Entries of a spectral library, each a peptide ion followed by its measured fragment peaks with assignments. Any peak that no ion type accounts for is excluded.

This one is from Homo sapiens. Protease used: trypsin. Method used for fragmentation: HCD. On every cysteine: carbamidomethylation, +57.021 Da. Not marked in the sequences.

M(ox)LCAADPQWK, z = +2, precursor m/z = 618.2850
86.097 0.48 immonium L/I
101.071 0.18 immonium Q
129.102 0.49 y1-H2O
130.086 0.14 y1-NH3
133.043 0.20 immonium C(cam)
147.112 0.08 y1
159.091 0.09 immonium W
197.127 0.23 b2-CH4SO
226.118 0.24 internal PQ
232.074 0.05 internal CA
233.131 0.80 a2
261.126 0.24 b2
284.125 0.06 internal ADP
333.191 0.45 y2
357.156 0.14 b3-CH4SO
412.193 0.07 internal PQW
418.137 0.07 internal CAAD
421.156 0.19 b3
558.301 1.00 y4
673.325 0.07 y5
815.394 0.16 y7
975.437 0.28 y8
P(correct): 0.90